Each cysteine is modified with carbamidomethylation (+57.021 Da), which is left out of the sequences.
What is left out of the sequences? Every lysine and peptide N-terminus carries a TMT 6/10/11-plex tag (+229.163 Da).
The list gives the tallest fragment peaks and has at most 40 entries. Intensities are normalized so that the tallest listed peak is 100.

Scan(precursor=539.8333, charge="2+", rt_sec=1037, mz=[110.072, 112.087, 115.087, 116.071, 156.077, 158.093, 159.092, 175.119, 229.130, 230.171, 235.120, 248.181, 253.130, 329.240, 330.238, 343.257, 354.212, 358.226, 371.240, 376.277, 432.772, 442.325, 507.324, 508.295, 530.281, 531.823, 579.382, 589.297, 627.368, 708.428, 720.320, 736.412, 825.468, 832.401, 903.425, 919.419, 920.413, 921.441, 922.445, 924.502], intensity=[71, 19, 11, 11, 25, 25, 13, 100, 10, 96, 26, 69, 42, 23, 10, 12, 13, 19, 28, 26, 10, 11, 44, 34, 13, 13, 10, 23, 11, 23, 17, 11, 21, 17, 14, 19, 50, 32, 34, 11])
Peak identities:
  110.072 Imm-H
  112.087 Imm-R-17
  158.093 y1-17
  175.119 y1
  230.171 cleaved tag
  343.257 b1
  354.212 y3-17
  371.240 y3
  442.325 b2
  579.382 b3
  708.428 b4
  736.412 y6
Leading candidate: LVHEPVR
Probability correct: 0.95
Elemental formula: C46[13C]4H84N13[15N]O12 | Mass error: +2.1 ppm | Matched intensity: 39% | Bond coverage: 5 of 6 | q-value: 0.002

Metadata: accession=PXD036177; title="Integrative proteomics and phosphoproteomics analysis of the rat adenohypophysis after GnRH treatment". The sample was taken from Rattus norvegicus. Sample details: material: adenohypophysis; multiplexed conditions: negative control and GnRH (gonadorelin) treated. Proteolytic enzyme: trypsin. Measured on Q Exactive HF (HCD).